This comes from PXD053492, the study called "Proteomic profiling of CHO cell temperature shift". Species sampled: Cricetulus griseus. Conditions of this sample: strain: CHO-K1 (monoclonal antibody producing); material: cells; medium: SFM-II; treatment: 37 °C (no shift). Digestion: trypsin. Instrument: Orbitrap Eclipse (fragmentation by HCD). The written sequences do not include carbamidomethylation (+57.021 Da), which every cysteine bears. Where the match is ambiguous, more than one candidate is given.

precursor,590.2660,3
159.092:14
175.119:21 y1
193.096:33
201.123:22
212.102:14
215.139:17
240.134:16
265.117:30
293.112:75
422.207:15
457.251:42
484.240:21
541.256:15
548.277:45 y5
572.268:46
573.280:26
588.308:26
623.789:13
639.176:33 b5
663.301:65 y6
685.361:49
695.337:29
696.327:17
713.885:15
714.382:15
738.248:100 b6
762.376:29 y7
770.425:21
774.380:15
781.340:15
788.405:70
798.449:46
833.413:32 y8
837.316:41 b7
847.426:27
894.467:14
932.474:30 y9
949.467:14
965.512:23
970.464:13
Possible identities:
- CHEDN(-17.03)VVVAVDSATNR (fair, 70%)
Measured neutral mass: 1767.776 Da